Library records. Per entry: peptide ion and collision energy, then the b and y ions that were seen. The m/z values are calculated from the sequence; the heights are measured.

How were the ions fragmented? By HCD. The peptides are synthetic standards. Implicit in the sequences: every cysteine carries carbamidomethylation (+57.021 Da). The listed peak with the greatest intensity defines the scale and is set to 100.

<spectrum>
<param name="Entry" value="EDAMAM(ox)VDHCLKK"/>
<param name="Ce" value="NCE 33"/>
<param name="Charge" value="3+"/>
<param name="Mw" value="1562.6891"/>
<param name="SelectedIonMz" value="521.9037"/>
<ms2>
<Peak productMz="147.113" relInt="28" ann="y1"/>
<Peak productMz="245.077" relInt="11" ann="b2"/>
<Peak productMz="275.208" relInt="11" ann="y2"/>
<Peak productMz="316.114" relInt="4" ann="b3"/>
<Peak productMz="343.194" relInt="6" ann="y5 2+"/>
<Peak productMz="388.292" relInt="3" ann="y3"/>
<Peak productMz="400.708" relInt="4" ann="y6 2+"/>
<Peak productMz="450.242" relInt="11" ann="y7 2+"/>
<Peak productMz="523.760" relInt="30" ann="y8 2+"/>
<Peak productMz="548.323" relInt="9" ann="y4"/>
<Peak productMz="559.278" relInt="100" ann="y9 2+"/>
<Peak productMz="624.799" relInt="33" ann="y10 2+"/>
<Peak productMz="660.317" relInt="17" ann="y11 2+"/>
<Peak productMz="685.381" relInt="16" ann="y5"/>
<Peak productMz="717.831" relInt="4" ann="y12 2+"/>
<Peak productMz="800.408" relInt="15" ann="y6"/>
<Peak productMz="899.477" relInt="15" ann="y7"/>
<Peak productMz="1046.512" relInt="2" ann="y8"/>
<Peak productMz="1117.549" relInt="2" ann="y9"/>
</ms2>
</spectrum>

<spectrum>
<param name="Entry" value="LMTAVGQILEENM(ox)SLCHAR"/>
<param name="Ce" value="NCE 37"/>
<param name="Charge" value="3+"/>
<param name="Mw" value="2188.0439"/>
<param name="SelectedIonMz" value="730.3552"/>
<ms2>
<Peak productMz="175.119" relInt="59" ann="y1"/>
<Peak productMz="245.132" relInt="100" ann="b2"/>
<Peak productMz="246.156" relInt="59" ann="y2"/>
<Peak productMz="346.180" relInt="42" ann="b3"/>
<Peak productMz="372.185" relInt="12" ann="y6 2+"/>
<Peak productMz="383.215" relInt="69" ann="y3"/>
<Peak productMz="417.217" relInt="15" ann="b4"/>
<Peak productMz="502.724" relInt="9" ann="y8 2+"/>
<Peak productMz="543.246" relInt="96" ann="y4"/>
<Peak productMz="631.766" relInt="14" ann="y10 2+"/>
<Peak productMz="656.330" relInt="62" ann="y5"/>
<Peak productMz="688.308" relInt="22" ann="y11 2+"/>
<Peak productMz="743.362" relInt="99" ann="y6"/>
<Peak productMz="744.850" relInt="8" ann="y12 2+"/>
<Peak productMz="837.390" relInt="9" ann="y14 2+"/>
<Peak productMz="890.397" relInt="28" ann="y7"/>
<Peak productMz="922.443" relInt="5" ann="y16 2+"/>
<Peak productMz="1004.440" relInt="32" ann="y8"/>
<Peak productMz="1133.483" relInt="39" ann="y9"/>
<Peak productMz="1262.525" relInt="46" ann="y10"/>
<Peak productMz="1375.609" relInt="42" ann="y11"/>
<Peak productMz="1488.693" relInt="12" ann="y12"/>
</ms2>
</spectrum>

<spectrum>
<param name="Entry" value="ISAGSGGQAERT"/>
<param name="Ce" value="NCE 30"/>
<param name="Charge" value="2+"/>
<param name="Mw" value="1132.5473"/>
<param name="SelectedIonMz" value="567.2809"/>
<ms2>
<Peak productMz="120.066" relInt="2" ann="y1"/>
<Peak productMz="201.123" relInt="50" ann="b2"/>
<Peak productMz="272.160" relInt="3" ann="b3"/>
<Peak productMz="276.167" relInt="12" ann="y2"/>
<Peak productMz="329.182" relInt="7" ann="b4"/>
<Peak productMz="359.678" relInt="2" ann="y7 2+"/>
<Peak productMz="403.194" relInt="11" ann="y8 2+"/>
<Peak productMz="405.209" relInt="10" ann="y3"/>
<Peak productMz="416.214" relInt="3" ann="b5"/>
<Peak productMz="431.704" relInt="15" ann="y9 2+"/>
<Peak productMz="467.223" relInt="25" ann="y10 2+"/>
<Peak productMz="473.235" relInt="2" ann="b6"/>
<Peak productMz="476.246" relInt="24" ann="y4"/>
<Peak productMz="507.752" relInt="13" ann="b11 2+"/>
<Peak productMz="510.739" relInt="19" ann="y11 2+"/>
<Peak productMz="604.305" relInt="10" ann="y5"/>
<Peak productMz="661.326" relInt="25" ann="y6"/>
<Peak productMz="718.348" relInt="65" ann="y7"/>
<Peak productMz="729.353" relInt="1" ann="b9"/>
<Peak productMz="805.380" relInt="46" ann="y8"/>
<Peak productMz="862.401" relInt="92" ann="y9"/>
<Peak productMz="933.438" relInt="100" ann="y10"/>
<Peak productMz="1020.470" relInt="81" ann="y11"/>
</ms2>
</spectrum>

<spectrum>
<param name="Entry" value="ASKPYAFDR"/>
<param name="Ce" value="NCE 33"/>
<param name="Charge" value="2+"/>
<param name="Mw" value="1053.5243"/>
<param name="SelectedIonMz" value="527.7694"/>
<ms2>
<Peak productMz="159.076" relInt="2" ann="b2"/>
<Peak productMz="175.119" relInt="12" ann="y1"/>
<Peak productMz="384.687" relInt="10" ann="y6 2+"/>
<Peak productMz="437.214" relInt="2" ann="y3"/>
<Peak productMz="448.735" relInt="7" ann="y7 2+"/>
<Peak productMz="508.251" relInt="8" ann="y4"/>
<Peak productMz="671.315" relInt="11" ann="y5"/>
<Peak productMz="768.367" relInt="100" ann="y6"/>
<Peak productMz="896.462" relInt="2" ann="y7"/>
</ms2>
</spectrum>

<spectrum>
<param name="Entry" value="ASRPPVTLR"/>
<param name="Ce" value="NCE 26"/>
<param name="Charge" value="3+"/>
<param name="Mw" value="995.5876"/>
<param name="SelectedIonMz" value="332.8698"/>
<ms2>
<Peak productMz="158.092" relInt="3" ann="b3 2+"/>
<Peak productMz="159.076" relInt="2" ann="b2"/>
<Peak productMz="175.119" relInt="14" ann="y1"/>
<Peak productMz="195.129" relInt="1" ann="y3 2+"/>
<Peak productMz="206.619" relInt="6" ann="b4 2+"/>
<Peak productMz="255.145" relInt="17" ann="b5 2+"/>
<Peak productMz="288.203" relInt="10" ann="y2"/>
<Peak productMz="293.190" relInt="1" ann="y5 2+"/>
<Peak productMz="304.679" relInt="1" ann="b6 2+"/>
<Peak productMz="315.178" relInt="16" ann="b3"/>
<Peak productMz="341.716" relInt="5" ann="y6 2+"/>
<Peak productMz="389.251" relInt="86" ann="y3"/>
<Peak productMz="412.230" relInt="25" ann="b4"/>
<Peak productMz="419.767" relInt="17" ann="y7 2+"/>
<Peak productMz="463.283" relInt="100" ann="y8 2+"/>
<Peak productMz="488.319" relInt="11" ann="y4"/>
<Peak productMz="585.372" relInt="5" ann="y5"/>
<Peak productMz="608.352" relInt="5" ann="b6"/>
<Peak productMz="682.425" relInt="11" ann="y6"/>
</ms2>
</spectrum>

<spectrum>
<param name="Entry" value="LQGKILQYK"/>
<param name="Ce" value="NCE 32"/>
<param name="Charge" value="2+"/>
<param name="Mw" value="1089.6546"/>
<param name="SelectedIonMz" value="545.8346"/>
<ms2>
<Peak productMz="147.113" relInt="14" ann="y1"/>
<Peak productMz="242.150" relInt="36" ann="b2"/>
<Peak productMz="299.171" relInt="6" ann="b3"/>
<Peak productMz="310.176" relInt="21" ann="y2"/>
<Peak productMz="391.250" relInt="1" ann="b7 2+"/>
<Peak productMz="396.753" relInt="1" ann="y6 2+"/>
<Peak productMz="425.263" relInt="8" ann="y7 2+"/>
<Peak productMz="427.266" relInt="4" ann="b4"/>
<Peak productMz="438.235" relInt="10" ann="y3"/>
<Peak productMz="489.293" relInt="25" ann="y8 2+"/>
<Peak productMz="540.350" relInt="12" ann="b5"/>
<Peak productMz="551.319" relInt="21" ann="y4"/>
<Peak productMz="653.434" relInt="4" ann="b6"/>
<Peak productMz="664.403" relInt="22" ann="y5"/>
<Peak productMz="781.493" relInt="6" ann="b7"/>
<Peak productMz="792.498" relInt="7" ann="y6"/>
<Peak productMz="849.519" relInt="100" ann="y7"/>
<Peak productMz="944.556" relInt="3" ann="b8"/>
<Peak productMz="977.578" relInt="5" ann="y8"/>
</ms2>
</spectrum>

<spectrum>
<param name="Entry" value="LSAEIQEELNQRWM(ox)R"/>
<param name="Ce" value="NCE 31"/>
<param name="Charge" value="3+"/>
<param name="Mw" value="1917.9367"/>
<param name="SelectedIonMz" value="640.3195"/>
<ms2>
<Peak productMz="175.119" relInt="6" ann="y1"/>
<Peak productMz="201.123" relInt="23" ann="b2"/>
<Peak productMz="272.160" relInt="4" ann="b3"/>
<Peak productMz="401.203" relInt="18" ann="b4"/>
<Peak productMz="453.722" relInt="4" ann="y6 2+"/>
<Peak productMz="508.234" relInt="3" ann="y3"/>
<Peak productMz="510.264" relInt="6" ann="y7 2+"/>
<Peak productMz="514.287" relInt="3" ann="b5"/>
<Peak productMz="574.785" relInt="12" ann="y8 2+"/>
<Peak productMz="639.306" relInt="28" ann="y9 2+"/>
<Peak productMz="703.336" relInt="62" ann="y10 2+"/>
<Peak productMz="759.878" relInt="65" ann="y11 2+"/>
<Peak productMz="792.393" relInt="36" ann="y5"/>
<Peak productMz="824.399" relInt="44" ann="y12 2+"/>
<Peak productMz="859.918" relInt="95" ann="y13 2+"/>
<Peak productMz="903.434" relInt="100" ann="y14 2+"/>
</ms2>
</spectrum>

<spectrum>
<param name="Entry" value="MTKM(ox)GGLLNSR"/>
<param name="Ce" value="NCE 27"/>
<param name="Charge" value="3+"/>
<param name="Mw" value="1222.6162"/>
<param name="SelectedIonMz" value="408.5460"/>
<ms2>
<Peak productMz="175.119" relInt="10" ann="y1"/>
<Peak productMz="233.095" relInt="5" ann="b2"/>
<Peak productMz="245.143" relInt="10" ann="y4 2+"/>
<Peak productMz="262.151" relInt="17" ann="y2"/>
<Peak productMz="301.685" relInt="1" ann="y5 2+"/>
<Peak productMz="311.638" relInt="4" ann="b6 2+"/>
<Peak productMz="368.180" relInt="3" ann="b7 2+"/>
<Peak productMz="376.194" relInt="100" ann="y3"/>
<Peak productMz="432.224" relInt="3" ann="y8 2+"/>
<Peak productMz="489.278" relInt="88" ann="y4"/>
<Peak productMz="496.271" relInt="35" ann="y9 2+"/>
<Peak productMz="546.795" relInt="78" ann="y10 2+"/>
<Peak productMz="602.362" relInt="13" ann="y5"/>
<Peak productMz="622.269" relInt="11" ann="b6"/>
<Peak productMz="659.383" relInt="9" ann="y6"/>
<Peak productMz="716.405" relInt="36" ann="y7"/>
<Peak productMz="735.353" relInt="15" ann="b7"/>
<Peak productMz="863.440" relInt="29" ann="y8"/>
</ms2>
</spectrum>

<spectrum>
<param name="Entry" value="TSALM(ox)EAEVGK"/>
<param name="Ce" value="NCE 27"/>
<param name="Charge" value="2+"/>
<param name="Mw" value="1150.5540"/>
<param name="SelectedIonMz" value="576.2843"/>
<ms2>
<Peak productMz="147.113" relInt="8" ann="y1"/>
<Peak productMz="189.087" relInt="44" ann="b2"/>
<Peak productMz="204.134" relInt="57" ann="y2"/>
<Peak productMz="260.124" relInt="44" ann="b3"/>
<Peak productMz="303.203" relInt="31" ann="y3"/>
<Peak productMz="373.208" relInt="15" ann="b4"/>
<Peak productMz="390.184" relInt="18" ann="y7 2+"/>
<Peak productMz="432.245" relInt="17" ann="y4"/>
<Peak productMz="446.726" relInt="42" ann="y8 2+"/>
<Peak productMz="482.244" relInt="43" ann="y9 2+"/>
<Peak productMz="503.282" relInt="24" ann="y5"/>
<Peak productMz="520.244" relInt="6" ann="b5"/>
<Peak productMz="525.760" relInt="23" ann="y10 2+"/>
<Peak productMz="632.325" relInt="49" ann="y6"/>
<Peak productMz="649.286" relInt="3" ann="b6"/>
<Peak productMz="720.323" relInt="3" ann="b7"/>
<Peak productMz="779.360" relInt="100" ann="y7"/>
<Peak productMz="849.366" relInt="6" ann="b8"/>
<Peak productMz="892.444" relInt="54" ann="y8"/>
<Peak productMz="948.434" relInt="5" ann="b9"/>
<Peak productMz="963.482" relInt="57" ann="y9"/>
<Peak productMz="1005.456" relInt="1" ann="b10"/>
<Peak productMz="1050.514" relInt="8" ann="y10"/>
</ms2>
</spectrum>

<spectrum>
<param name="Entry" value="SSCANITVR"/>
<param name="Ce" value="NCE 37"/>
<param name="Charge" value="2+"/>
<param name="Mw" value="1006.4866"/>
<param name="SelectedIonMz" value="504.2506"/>
<ms2>
<Peak productMz="175.071" relInt="17" ann="b2"/>
<Peak productMz="175.119" relInt="30" ann="y1"/>
<Peak productMz="274.187" relInt="12" ann="y2"/>
<Peak productMz="335.102" relInt="6" ann="b3"/>
<Peak productMz="375.235" relInt="47" ann="y3"/>
<Peak productMz="406.139" relInt="2" ann="b4"/>
<Peak productMz="417.219" relInt="3" ann="y7 2+"/>
<Peak productMz="488.319" relInt="29" ann="y4"/>
<Peak productMz="520.182" relInt="1" ann="b5"/>
<Peak productMz="602.362" relInt="78" ann="y5"/>
<Peak productMz="673.399" relInt="100" ann="y6"/>
<Peak productMz="833.430" relInt="57" ann="y7"/>
<Peak productMz="920.462" relInt="3" ann="y8"/>
</ms2>
</spectrum>

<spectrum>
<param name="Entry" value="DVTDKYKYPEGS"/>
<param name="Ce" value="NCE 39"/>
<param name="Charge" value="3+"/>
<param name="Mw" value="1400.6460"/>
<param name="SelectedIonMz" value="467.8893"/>
<ms2>
<Peak productMz="106.050" relInt="100" ann="y1"/>
<Peak productMz="163.071" relInt="32" ann="y2"/>
<Peak productMz="215.103" relInt="33" ann="b2"/>
<Peak productMz="292.114" relInt="2" ann="y3"/>
<Peak productMz="316.150" relInt="5" ann="b3"/>
<Peak productMz="389.167" relInt="56" ann="y4"/>
<Peak productMz="425.719" relInt="3" ann="b7 2+"/>
<Peak productMz="431.177" relInt="3" ann="b4"/>
<Peak productMz="486.245" relInt="6" ann="y8 2+"/>
<Peak productMz="552.230" relInt="15" ann="y5"/>
<Peak productMz="559.272" relInt="3" ann="b5"/>
<Peak productMz="594.283" relInt="3" ann="y10 2+"/>
<Peak productMz="680.325" relInt="13" ann="y6"/>
<Peak productMz="722.336" relInt="6" ann="b6"/>
<Peak productMz="843.388" relInt="8" ann="y7"/>
<Peak productMz="850.430" relInt="3" ann="b7"/>
<Peak productMz="971.483" relInt="3" ann="y8"/>
<Peak productMz="1013.494" relInt="2" ann="b8"/>
</ms2>
</spectrum>

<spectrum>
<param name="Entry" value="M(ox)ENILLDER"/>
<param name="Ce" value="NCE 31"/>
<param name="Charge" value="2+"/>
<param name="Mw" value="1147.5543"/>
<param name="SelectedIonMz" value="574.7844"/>
<ms2>
<Peak productMz="175.119" relInt="14" ann="y1"/>
<Peak productMz="277.085" relInt="49" ann="b2"/>
<Peak productMz="304.162" relInt="100" ann="y2"/>
<Peak productMz="391.128" relInt="38" ann="b3"/>
<Peak productMz="419.188" relInt="32" ann="y3"/>
<Peak productMz="504.212" relInt="23" ann="b4"/>
<Peak productMz="532.273" relInt="57" ann="y4"/>
<Peak productMz="617.296" relInt="5" ann="b5"/>
<Peak productMz="645.357" relInt="97" ann="y5"/>
<Peak productMz="758.441" relInt="36" ann="y6"/>
<Peak productMz="872.484" relInt="55" ann="y7"/>
<Peak productMz="1001.526" relInt="11" ann="y8"/>
</ms2>
</spectrum>

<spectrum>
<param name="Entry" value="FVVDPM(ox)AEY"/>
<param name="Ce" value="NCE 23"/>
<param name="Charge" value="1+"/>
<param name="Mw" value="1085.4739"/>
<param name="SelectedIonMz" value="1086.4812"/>
<ms2>
<Peak productMz="247.144" relInt="1" ann="b2"/>
<Peak productMz="461.239" relInt="2" ann="b4"/>
<Peak productMz="529.196" relInt="1" ann="y4"/>
<Peak productMz="558.292" relInt="2" ann="b5"/>
<Peak productMz="626.249" relInt="100" ann="y5"/>
<Peak productMz="705.328" relInt="9" ann="b6"/>
<Peak productMz="741.276" relInt="30" ann="y6"/>
<Peak productMz="776.365" relInt="23" ann="b7"/>
<Peak productMz="840.344" relInt="11" ann="y7"/>
<Peak productMz="905.407" relInt="48" ann="b8"/>
</ms2>
</spectrum>